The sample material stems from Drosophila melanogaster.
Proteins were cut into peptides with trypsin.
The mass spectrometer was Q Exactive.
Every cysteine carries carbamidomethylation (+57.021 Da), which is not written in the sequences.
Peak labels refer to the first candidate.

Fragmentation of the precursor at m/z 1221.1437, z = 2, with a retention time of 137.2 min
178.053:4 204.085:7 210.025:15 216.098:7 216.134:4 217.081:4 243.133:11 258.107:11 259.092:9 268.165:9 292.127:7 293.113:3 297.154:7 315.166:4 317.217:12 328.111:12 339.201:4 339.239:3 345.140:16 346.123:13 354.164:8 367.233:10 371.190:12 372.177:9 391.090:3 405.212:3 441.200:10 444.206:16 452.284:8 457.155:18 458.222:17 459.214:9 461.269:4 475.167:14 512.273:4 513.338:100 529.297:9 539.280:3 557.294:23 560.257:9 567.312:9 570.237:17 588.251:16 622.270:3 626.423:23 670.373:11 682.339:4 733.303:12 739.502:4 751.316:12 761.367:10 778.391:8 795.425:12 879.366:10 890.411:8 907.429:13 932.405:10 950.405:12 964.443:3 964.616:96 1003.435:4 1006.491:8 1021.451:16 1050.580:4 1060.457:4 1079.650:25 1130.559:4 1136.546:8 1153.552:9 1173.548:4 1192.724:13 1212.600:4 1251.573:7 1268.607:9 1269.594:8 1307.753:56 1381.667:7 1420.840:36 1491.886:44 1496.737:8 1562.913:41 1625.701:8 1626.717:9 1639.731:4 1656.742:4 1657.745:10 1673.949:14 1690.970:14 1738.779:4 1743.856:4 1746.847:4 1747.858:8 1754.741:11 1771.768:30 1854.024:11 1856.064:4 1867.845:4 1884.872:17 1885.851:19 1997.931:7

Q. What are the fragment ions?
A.
  217.081 b2
  243.133 int(EL)
  259.092 int(EE)
  268.165 int(PVA)
  292.127 int(YQ)
  317.217 y3
  328.111 b3-H2O
  339.201 int(PQL)
  346.123 b3
  354.164 int(EEL-H2O)
  367.233 int(PVAV)
  371.190 int(AAID)
  372.177 int(EEL)
  405.212 int(LYQ)
  441.200 int(DIDP)
  452.284 int(PQLL)
  457.155 b4-H2O
  475.167 b4
  513.338 y5
  560.257 a5
  570.237 b5-H2O
  588.251 b5
  626.423 y6
  733.303 b6-H2O
  739.502 y7
  751.316 b6
  879.366 b7
  932.405 b8-H2O
  950.405 b8
  964.616 y9
  1003.435 b9-H2O
  1021.451 b9
  1079.650 y10
  1192.724 y11
  1307.753 y12
  1420.840 y13
  1491.886 y14
  1562.913 y15
  1673.949 y16-NH3
  1690.970 y16
  1854.024 y17

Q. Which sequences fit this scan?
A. ESEELYQAAIDIDPQLLPVAVK
Match probability: 99%

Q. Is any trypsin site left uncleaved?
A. No, none.

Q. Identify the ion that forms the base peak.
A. The ion y5 accounts for m/z 513.338: the last 5 residues (PVAVK), charge 1+.

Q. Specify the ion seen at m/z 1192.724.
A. It is y11 at m/z 1192.724: the last 11 residues (IDPQLLPVAVK), charge 1+.